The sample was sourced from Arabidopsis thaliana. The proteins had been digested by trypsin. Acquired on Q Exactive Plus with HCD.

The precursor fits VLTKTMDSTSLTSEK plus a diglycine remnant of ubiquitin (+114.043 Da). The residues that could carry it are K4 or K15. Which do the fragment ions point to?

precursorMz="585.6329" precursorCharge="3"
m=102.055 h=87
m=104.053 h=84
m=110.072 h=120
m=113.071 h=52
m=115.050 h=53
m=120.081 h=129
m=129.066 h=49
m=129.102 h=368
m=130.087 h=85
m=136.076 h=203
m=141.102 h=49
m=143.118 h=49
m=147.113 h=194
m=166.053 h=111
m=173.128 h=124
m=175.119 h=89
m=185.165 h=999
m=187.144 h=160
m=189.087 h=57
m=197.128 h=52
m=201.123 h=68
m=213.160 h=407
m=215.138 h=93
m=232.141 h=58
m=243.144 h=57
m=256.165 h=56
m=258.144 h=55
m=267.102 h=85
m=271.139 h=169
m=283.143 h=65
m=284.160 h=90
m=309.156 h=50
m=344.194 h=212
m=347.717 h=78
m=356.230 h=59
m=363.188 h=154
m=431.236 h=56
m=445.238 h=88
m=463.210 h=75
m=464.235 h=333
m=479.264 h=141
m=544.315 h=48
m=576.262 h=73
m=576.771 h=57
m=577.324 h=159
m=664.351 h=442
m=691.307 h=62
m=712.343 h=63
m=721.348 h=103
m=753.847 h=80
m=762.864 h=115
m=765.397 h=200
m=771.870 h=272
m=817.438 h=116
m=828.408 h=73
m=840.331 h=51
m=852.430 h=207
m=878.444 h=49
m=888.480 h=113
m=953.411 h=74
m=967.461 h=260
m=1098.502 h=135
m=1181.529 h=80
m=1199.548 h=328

Compatible with y4 at 464.235, y6 at 664.351 and y11 at 1199.548: K4. Not compatible: K15. So it is K4: VLTK(gg)TMDSTSLTSEK.

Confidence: secure
Labelled peaks: immonium E (102.06) | immonium M (104.05) | y1-H2O (129.10) | y1-NH3 (130.09) | y1 (147.11) | int SL-CO (173.13) | a2 (185.17) | int LT-CO (187.14) | int ST (189.09) | int LT-H2O (197.13) | int SL (201.12) | b2 (213.16) | int LT (215.14) | y2-H2O (258.14) | int TK(gg) (344.19) | y3 (363.19) | int TK(gg)T (445.24) | y4 (464.24) | y5 (577.32) | y6 (664.35) | y12-H2O 2+ (712.34) | y12 2+ (721.35) | y13-H2O 2+ (762.86) | y7 (765.40) | y13 2+ (771.87) | y14 2+ (828.41) | y8 (852.43) | y9 (967.46) | y10 (1098.50) | y11-H2O (1181.53) | y11 (1199.55)